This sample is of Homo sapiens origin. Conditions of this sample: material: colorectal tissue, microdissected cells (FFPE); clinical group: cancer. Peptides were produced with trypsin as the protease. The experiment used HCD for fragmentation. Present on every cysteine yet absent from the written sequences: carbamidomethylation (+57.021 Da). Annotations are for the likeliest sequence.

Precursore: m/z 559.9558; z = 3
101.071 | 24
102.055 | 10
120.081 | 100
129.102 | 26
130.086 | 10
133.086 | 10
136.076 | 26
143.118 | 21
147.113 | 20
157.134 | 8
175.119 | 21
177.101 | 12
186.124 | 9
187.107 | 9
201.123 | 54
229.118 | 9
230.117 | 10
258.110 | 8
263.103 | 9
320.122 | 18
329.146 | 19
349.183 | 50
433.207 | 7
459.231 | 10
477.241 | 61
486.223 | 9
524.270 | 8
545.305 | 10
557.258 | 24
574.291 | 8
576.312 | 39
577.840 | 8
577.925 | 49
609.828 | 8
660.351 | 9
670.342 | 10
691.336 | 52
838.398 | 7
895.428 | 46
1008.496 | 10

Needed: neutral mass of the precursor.
1676.846 Da, found by subtracting 1.00728 from the m/z and multiplying the difference by 3.

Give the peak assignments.
175.119 -> y(1)+ +R, 349.183 -> y(3)+ +SS, 477.241 -> y(4)+ +Q, 576.312 -> y(5)+ +V, 691.336 -> y(6)+ +D, 838.398 -> y(7)+ +F, 895.428 -> y(8)+ +G, 229.118 -> b(2)+ +DL, 486.223 -> b(4)+ +QE, 557.258 -> b(5)+ +A, 670.342 -> b(6)+ +L, 459.231 -> y(4)-H2O+, 230.117 -> y(4)-H2O++, 201.123 -> a(2)+, 258.110 -> int. QE, 263.103 -> int. FD, 320.122 -> int. GFD, 329.146 -> int. QEA, 433.207 -> int. LGFD, 101.071 -> Imm-Q, 102.055 -> Imm-E, 120.081 -> Imm-F

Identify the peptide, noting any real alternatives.
DLQEALLGFDVQSSR (very strong)

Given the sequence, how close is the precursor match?
Compared with the calculated m/z (559.9529), the error amounts to +5.1 ppm.

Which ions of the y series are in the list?
y1, y3, y4, y5, y6, y7 and y8.